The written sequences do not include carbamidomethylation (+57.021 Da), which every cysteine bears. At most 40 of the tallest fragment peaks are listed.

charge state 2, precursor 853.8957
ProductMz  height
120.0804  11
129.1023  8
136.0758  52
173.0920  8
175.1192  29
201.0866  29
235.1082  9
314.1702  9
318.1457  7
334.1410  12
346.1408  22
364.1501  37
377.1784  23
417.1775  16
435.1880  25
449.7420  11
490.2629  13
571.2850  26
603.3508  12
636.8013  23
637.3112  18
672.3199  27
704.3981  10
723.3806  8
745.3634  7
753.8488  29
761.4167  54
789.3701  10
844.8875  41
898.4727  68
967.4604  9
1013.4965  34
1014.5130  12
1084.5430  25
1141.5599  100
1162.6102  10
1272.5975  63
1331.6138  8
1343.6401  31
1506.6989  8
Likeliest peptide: EAYAMGADHGTLISDR (99%)
PTMs: none | Theoretical neutral mass: 1705.7730 Da | Bond coverage: 14 of 15 | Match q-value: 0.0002 | Protein match: Electron transfer flavoprotein small subunit (ANACAC_01351, B0MCQ9) | Position in protein: 96-111 | Measured neutral mass: 1705.777 Da | Residues the ladder does not order: S14-D15
Peaks accounted for: 1141.5599 (y11); 898.4727 (y8); 1272.5975 (y12); 761.4167 (y7); 136.0758 (immonium Y); 844.8875 (prec-H2O(2+)); 364.1501 (b3); 1013.4965 (y9); 1343.6401 (y13); 753.8488 (y14(2+)); 201.0866 (b2); 175.1192 (y1); 672.3199 (y13(2+)); 571.2850 (y11(2+)); 435.1880 (b4); 1084.5430 (y10); 636.8013 (y12(2+)); 377.1784 (y3); 346.1408 (b3-H2O); 417.1775 (b4-H2O); 490.2629 (y4); 603.3508 (y5); 449.7420 (y8(2+)); 704.3981 (y6); 789.3701 (y15(2+)); 235.1082 (internal AY); 1506.6989 (y14); 173.0920 (a2)

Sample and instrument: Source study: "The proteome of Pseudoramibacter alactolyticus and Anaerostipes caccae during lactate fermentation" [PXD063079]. Species in the dataset: Anaerostipes caccae and Pseudoramibacter alactolyticus. Sample details: material: cells; time: mid-exponential phase. The digest was prepared with trypsin. Instrument: Q Exactive, HCD.